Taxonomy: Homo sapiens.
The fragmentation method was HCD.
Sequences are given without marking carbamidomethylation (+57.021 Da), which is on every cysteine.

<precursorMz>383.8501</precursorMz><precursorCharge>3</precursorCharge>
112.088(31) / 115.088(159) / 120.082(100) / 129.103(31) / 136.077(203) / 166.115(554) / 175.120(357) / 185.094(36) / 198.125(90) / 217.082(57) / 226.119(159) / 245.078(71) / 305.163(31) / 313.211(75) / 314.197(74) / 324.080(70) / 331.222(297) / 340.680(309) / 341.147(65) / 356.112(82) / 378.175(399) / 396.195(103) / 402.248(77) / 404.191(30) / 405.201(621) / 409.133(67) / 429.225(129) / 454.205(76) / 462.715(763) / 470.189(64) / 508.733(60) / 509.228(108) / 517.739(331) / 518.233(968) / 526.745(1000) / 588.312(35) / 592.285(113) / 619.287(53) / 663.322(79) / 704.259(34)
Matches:
- PQDEAYDRR, 0.99
Calculated monoisotopic mass: 1148.5210 Da; Intensity explained: 88%; Cleavages seen: 7 of 8; Source protein: DNA replication licensing factor MCM4 (MCM4, P33991); Location: 653-661; Observed mass: 1148.528 Da
Peak identities:
| m/z | ion |
|---|---|
| 526.745 | y8²⁺ |
| 518.233 | y8-NH3²⁺ |
| 462.715 | y7²⁺ |
| 405.201 | y6²⁺ |
| 166.115 | y2²⁺ |
| 378.175 | parent-NH3³⁺ |
| 175.120 | y1 |
| 517.739 | y8-H2O²⁺ |
| 340.680 | y5²⁺ |
| 331.222 | y2 |
| 136.077 | imm Y |
| 226.119 | b2 |
| 429.225 | y3-NH3 |
| 592.285 | y4-NH3 |
| 396.195 | y6-H2O²⁺ |
| 198.125 | a2 |
| 663.322 | y5-NH3 |
| 454.205 | y7-NH3²⁺ |
| 313.211 | y2-H2O |
| 314.197 | y2-NH3 |
| 245.078 | int(DE) |
| 341.147 | b3 |
| 470.189 | b4 |
| 217.082 | int(DE-CO) |
| 305.163 | y4²⁺ |
| 112.088 | imm R-NH3 |